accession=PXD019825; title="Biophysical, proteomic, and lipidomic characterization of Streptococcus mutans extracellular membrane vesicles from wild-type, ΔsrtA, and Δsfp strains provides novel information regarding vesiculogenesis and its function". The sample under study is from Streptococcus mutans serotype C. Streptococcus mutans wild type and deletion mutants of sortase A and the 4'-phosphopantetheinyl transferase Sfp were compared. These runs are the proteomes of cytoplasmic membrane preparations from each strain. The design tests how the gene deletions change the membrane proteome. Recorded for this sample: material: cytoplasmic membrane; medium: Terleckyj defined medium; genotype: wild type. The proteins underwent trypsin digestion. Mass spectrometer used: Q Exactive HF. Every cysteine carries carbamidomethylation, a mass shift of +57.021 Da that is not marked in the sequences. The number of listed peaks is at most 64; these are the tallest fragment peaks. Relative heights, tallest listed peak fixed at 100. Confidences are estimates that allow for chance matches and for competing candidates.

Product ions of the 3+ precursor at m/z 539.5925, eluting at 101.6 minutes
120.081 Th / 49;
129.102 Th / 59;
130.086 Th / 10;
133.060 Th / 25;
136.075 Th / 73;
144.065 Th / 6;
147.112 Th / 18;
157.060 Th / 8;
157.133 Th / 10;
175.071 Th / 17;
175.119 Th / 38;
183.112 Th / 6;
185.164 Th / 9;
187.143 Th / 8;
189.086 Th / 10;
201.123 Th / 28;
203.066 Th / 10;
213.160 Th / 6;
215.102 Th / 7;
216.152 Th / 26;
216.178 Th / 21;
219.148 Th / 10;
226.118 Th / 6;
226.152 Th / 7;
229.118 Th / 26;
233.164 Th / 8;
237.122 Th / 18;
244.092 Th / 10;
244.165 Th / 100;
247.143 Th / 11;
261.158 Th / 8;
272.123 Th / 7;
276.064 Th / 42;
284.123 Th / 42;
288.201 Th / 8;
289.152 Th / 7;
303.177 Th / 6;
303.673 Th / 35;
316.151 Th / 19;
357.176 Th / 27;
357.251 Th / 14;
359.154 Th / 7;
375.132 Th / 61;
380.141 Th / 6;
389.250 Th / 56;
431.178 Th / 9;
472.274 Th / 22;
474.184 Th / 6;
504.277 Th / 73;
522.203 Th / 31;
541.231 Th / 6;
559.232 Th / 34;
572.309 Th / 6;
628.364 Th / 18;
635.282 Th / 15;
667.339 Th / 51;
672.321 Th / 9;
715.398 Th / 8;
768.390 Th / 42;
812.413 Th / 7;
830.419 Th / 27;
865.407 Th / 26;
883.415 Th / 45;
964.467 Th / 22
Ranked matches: {"DCVFLVDTYDTLR": "99%"}
PTMs: only the fixed ones; Elemental formula: C71H109N17O24S; Theoretical neutral mass: 1615.7552 Da; Explained intensity: 48%; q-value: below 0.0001; From protein: Nicotinate phosphoribosyltransferase (IGS65_005590, A0AAX1K0Z5); Taxon: Streptococcus mutans; Measured neutral mass: 1615.756 Da; Residues the ladder does not order: D1-C2
Identified fragments:
Imm-Y	136.075
y4	504.277
b3	375.132
y3	389.250
y5	667.339
Imm-F	120.081
y7	883.415
y6	768.390
b2	276.064
y1	175.119
b4	522.203
y7-18	865.407
y8-18	964.467
b5	635.282
int(VF)	247.143
int(VF-28)	219.148
int(LV-28)	185.164
int(FL-28)	233.164
int(FL)	261.158
y2	288.201
int(VD)	215.102
int(LV)	213.160
Likely co-fragmented peptide: SDIQDLLDSGVDIPK/3 at m/z 538.95, with y1 147.112, b2 203.066, y2 244.165, b3 316.151, y3 357.251, y4 472.274, b5 559.232, y6 628.364, b6 672.321, y7 715.398, y8 830.419